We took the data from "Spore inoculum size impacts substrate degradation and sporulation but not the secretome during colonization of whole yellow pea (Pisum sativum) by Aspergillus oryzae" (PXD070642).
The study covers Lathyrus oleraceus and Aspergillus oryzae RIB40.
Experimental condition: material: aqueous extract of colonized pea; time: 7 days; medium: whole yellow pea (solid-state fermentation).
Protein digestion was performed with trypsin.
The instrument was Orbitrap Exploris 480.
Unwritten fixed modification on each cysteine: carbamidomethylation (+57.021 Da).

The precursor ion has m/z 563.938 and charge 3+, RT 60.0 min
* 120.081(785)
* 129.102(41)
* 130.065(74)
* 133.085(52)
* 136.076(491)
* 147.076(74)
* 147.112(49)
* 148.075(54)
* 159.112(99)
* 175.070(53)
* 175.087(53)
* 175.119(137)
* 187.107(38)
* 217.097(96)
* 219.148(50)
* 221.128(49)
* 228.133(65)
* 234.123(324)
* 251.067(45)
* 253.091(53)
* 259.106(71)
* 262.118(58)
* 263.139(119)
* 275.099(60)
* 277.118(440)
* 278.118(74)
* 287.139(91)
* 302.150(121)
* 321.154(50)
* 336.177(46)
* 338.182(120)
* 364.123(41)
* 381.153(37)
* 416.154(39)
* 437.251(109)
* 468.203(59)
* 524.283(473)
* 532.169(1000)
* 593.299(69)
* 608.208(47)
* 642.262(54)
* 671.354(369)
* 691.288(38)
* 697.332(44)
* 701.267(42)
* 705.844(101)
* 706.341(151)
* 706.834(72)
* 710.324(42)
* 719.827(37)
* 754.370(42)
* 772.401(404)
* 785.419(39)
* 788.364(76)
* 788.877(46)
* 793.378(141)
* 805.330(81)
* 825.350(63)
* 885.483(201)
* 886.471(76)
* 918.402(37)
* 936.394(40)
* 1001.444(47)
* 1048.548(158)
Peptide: NFQDHYLTFSVYR (99%)
Modifications: none
Monoisotopic mass: 1688.7947 Da
Explained intensity: 57%
Cleavages seen: 10 of 12
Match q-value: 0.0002
Neutral mass: 1688.792 Da
Marked peaks:
120.08,Imm-F
136.08,Imm-Y
159.11,SV-CO internal
175.12,y1
187.11,SV internal
234.12,a2
253.09,DH internal
262.12,b2
263.14,VY internal
321.15,y2-NH3
336.18,y5++
338.18,y2
381.15,QDH internal
416.15,DHY internal
437.25,y3
524.28,y4
593.30,y9++
642.26,b5
671.35,y5
705.84,y11-H2O++
706.34,y11-NH3++
772.40,y6
805.33,b6
885.48,y7
918.40,b7
1001.44,b8-H2O
1048.55,y8